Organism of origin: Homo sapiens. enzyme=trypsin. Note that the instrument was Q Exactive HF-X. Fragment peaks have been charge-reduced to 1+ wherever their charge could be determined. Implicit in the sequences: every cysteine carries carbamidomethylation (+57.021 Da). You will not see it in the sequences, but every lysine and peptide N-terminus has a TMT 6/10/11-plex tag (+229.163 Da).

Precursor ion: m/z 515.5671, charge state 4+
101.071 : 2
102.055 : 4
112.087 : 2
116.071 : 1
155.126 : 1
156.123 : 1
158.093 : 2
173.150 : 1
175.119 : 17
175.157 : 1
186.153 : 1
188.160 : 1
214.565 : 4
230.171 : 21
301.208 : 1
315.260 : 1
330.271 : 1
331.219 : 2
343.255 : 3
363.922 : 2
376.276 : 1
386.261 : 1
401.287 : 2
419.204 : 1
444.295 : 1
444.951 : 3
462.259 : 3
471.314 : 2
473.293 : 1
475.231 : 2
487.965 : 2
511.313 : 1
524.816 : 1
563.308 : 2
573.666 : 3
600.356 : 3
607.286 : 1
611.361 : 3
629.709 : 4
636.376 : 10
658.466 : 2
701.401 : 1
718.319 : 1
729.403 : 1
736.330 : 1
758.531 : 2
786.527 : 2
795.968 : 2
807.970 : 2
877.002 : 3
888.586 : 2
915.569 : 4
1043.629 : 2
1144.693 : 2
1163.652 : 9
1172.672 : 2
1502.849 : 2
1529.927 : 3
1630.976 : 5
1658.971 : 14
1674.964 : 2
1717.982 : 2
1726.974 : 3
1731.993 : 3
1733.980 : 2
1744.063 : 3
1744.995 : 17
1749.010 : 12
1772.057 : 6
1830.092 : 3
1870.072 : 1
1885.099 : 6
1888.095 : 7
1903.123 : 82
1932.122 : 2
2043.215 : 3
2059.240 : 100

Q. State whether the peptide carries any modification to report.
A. No, nothing to report.

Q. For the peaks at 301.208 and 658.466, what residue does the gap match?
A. Observed difference: 357.258. Matching residue: lysine (K) with a TMT 6/10/11-plex tag. Residue mass: 357.258.

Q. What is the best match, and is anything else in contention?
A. AKQEQEKELLR [99%]

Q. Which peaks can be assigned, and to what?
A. 101.071 = imm. Q, 102.055 = imm. E, 112.087 = imm. R-NH3, 158.093 = y1-NH3, 175.119 = y1, 230.171 = whole tag, 301.208 = b1, 401.287 = y3, 444.295 = y5++, 511.313 = precursor-NH3++++, 658.466 = b2, 701.401 = y9++, 758.531 = a3, 786.527 = b3, 915.569 = b4, 1043.629 = b5, 1144.693 = y7, 1172.672 = b6, 1529.927 = b7, 1630.976 = a8, 1658.971 = b8, 1744.063 = a9, 1772.057 = b9, 2059.240 = precursor

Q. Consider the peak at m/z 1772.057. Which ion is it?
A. m/z 1772.057 is assigned as b9, that is, the first 9 residues (AKQEQEKEL), charge 1+.

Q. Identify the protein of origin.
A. RNA polymerase-associated protein CTR9 homolog (CTR9, Q6PD62), residues 843 to 853.

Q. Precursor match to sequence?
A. The computed m/z is 515.5674; the error is therefore -0.6 ppm.

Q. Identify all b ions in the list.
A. b1, b2, b3, b4, b5, b6, b7, b8 and b9.